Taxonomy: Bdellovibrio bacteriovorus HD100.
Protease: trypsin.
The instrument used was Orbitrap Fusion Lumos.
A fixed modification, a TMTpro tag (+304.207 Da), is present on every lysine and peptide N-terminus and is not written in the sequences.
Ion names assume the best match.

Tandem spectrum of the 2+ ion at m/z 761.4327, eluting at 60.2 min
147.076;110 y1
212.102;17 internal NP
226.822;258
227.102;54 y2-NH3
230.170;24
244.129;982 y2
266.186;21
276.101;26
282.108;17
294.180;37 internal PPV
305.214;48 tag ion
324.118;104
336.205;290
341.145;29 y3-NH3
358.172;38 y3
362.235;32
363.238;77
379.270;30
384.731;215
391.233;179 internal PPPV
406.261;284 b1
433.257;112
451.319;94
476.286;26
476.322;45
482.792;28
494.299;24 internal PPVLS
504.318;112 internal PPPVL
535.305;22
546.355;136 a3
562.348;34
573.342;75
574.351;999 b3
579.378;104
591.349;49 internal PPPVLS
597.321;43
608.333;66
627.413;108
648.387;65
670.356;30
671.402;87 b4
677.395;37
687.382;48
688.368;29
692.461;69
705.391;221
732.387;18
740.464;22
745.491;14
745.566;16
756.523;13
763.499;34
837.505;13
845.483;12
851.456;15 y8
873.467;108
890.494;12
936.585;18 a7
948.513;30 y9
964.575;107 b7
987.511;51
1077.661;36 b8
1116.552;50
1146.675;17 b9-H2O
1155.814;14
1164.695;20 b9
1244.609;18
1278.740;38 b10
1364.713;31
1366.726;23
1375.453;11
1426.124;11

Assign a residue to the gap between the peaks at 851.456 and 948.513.
For a gap of 97.057, the match is proline (P), with residue mass 97.053.

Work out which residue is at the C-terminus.
Residue: glutamine (Q).

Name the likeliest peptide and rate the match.
1) TPAPPPVLSNPQ, 99%
Probable co-eluting peptide: EYYLNEQM(ox)QAIQK, charge 3, m/z 761.40; its peaks: 451.32 y1 | 579.38 y2 | 597.32 b2 | 692.46 y3 | 763.50 y4 | 873.47 b4 | 987.51 b5 | 1116.55 b6 | 1244.61 b7